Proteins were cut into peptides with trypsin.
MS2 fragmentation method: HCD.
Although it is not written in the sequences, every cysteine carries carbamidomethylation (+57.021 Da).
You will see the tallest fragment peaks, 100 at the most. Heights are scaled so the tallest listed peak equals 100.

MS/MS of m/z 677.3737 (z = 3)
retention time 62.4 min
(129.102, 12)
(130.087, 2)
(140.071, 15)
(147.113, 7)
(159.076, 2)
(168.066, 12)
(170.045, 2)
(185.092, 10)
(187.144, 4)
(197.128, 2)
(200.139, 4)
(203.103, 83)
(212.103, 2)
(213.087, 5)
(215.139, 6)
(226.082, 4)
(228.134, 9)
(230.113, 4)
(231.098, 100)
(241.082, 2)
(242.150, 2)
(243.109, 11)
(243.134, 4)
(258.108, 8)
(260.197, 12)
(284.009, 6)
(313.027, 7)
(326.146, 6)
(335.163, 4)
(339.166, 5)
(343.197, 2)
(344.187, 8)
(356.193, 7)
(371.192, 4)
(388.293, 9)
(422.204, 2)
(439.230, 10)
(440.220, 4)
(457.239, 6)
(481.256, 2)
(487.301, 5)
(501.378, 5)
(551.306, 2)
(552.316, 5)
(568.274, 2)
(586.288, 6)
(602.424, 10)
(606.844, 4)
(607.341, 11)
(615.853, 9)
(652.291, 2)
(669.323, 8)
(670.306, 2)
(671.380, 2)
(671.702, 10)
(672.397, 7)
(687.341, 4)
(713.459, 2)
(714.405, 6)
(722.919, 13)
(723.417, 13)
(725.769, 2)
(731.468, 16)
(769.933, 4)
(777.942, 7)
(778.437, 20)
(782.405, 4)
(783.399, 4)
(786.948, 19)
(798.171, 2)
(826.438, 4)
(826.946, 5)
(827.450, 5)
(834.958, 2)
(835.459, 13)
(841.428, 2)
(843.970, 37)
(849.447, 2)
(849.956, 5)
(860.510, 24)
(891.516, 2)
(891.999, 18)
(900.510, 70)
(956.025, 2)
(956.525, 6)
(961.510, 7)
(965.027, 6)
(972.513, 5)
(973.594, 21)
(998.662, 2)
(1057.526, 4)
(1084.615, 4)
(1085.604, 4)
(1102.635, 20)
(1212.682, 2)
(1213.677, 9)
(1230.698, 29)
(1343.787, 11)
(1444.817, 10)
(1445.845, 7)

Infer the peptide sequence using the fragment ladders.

The precursor at m/z 677.3737 with charge 3+ has a neutral mass of 2029.099 Da.

Here is the y series, read from the C-terminus and starting from water plus a proton (19.018):
y1 147.113: +128.095 = K
y2 260.197: +113.084 = L/I
y3 388.293: +128.096 = K
y4 501.378: +113.085 = L/I
y5 602.424: +101.046 = T
y6 731.468: +129.044 = E
y7 860.510: +129.042 = E
y8 973.594: +113.084 = L/I
y9 1102.635: +129.041 = E
y10 1230.698: +128.063 = Q
y11 1343.787: +113.089 = L/I
y12 1444.817: +101.030 = T
Remaining mass between the last y ion and MH+: 585.29 = a gap, left open

b series, reading in from the N-terminus, initial value a proton (1.007):
b2 231.098: +230.091 = a mass that would fit E + T, or M + V
b? 586.288: +355.190 = a gap, left open
b? 1057.526: +471.238 = a gap, left open

These singly charged ions give only part of the sequence: <gap 230.091><gap 355.190>TLQELEETLKLK. L is written for L/I.

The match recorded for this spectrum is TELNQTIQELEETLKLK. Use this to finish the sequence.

230.091: TE, 230.090 by calculation
355.190: LNQ, 355.186 by calculation
Whole peptide: calculated 2029.094 Da, measured 2029.099.

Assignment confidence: near certain, 99%
Assignments: 147.113: y1; 260.197: y2; 388.293: y3; 501.378: y4; 602.424: y5; 731.468: y6; 860.510: y7; 973.594: y8; 487.301: y8^2+; 1102.635: y9; 1230.698: y10; 615.853: y10^2+; 1343.787: y11; 672.397: y11^2+; 1444.817: y12; 722.919: y12^2+; 786.948: y13^2+; 843.970: y14^2+; 900.510: y15^2+; 965.027: y16^2+; 231.098: b2; 586.288: b5; 1057.526: b9; 129.102: y1-18; 130.087: y1-17; 713.459: y6-18; 1085.604: y9-17; 1212.682: y10-18; 1213.677: y10-17; 606.844: y10-18^2+; 607.341: y10-17^2+; 714.405: y12-17^2+; 777.942: y13-18^2+; 778.437: y13-17^2+; 834.958: y14-18^2+; 835.459: y14-17^2+; 891.516: y15-18^2+; 891.999: y15-17^2+; 956.025: y16-18^2+; 956.525: y16-17^2+; 213.087: b2-18; 440.220: b4-18; 568.274: b5-18; 669.323: b6-18; 670.306: b6-17; 782.405: b7-18; 783.399: b7-17; 203.103: a2; 671.702: precursor-17^3+; 187.144: internal TI-28; 197.128: internal TI-18; 200.139: internal LN-28; 212.103: internal QT-18; 215.139: internal TI; 228.134: internal LN; 230.113: internal QT; 242.150: internal IQ; 243.109: internal NQ; 243.134: internal EL; 258.108: internal QE; 343.197: internal QTI; 356.193: internal LNQ; 371.192: internal IQE; 457.239: internal LNQT; 723.417: y12^2+ isotope